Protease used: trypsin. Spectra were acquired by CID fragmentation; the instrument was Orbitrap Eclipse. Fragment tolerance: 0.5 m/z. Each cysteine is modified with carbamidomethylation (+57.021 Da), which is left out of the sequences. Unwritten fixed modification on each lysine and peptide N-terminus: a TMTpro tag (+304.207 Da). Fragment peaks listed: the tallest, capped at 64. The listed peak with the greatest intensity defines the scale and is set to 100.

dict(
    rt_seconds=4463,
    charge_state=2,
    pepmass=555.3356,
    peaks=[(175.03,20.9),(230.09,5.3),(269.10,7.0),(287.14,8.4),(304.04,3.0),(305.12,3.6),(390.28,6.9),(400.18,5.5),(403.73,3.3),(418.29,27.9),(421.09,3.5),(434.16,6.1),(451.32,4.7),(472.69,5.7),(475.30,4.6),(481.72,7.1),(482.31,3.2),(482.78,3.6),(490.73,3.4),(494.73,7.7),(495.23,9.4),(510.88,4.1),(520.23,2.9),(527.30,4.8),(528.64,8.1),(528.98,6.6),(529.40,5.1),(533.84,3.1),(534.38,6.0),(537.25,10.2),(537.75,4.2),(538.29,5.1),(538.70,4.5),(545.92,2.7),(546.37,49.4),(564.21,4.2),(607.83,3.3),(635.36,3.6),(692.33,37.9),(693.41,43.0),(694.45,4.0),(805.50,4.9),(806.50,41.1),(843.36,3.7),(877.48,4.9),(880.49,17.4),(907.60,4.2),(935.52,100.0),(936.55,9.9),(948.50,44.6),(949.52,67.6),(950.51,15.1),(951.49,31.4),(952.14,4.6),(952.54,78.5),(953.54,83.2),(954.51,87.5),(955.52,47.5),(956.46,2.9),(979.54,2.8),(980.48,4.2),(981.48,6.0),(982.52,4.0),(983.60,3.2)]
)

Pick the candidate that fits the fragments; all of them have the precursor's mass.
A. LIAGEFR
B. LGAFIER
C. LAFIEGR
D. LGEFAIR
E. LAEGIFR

Answer: B (LGAFIER). The b and y ion matches total 5 for A, 11 for B, 4 for C, 6 for D and 4 for E.

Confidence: very high
Fragment annotation: 175.03: y1; 304.04: y2; 564.21: y4; 635.36: y5; 692.33: y6; 418.29: b1; 475.30: b2; 693.41: b4; 806.50: b5; 935.52: b6; 287.14: y2-17; 400.18: y3-17; 390.28: a1; 694.45: b4 isotope; 936.55: b6 isotope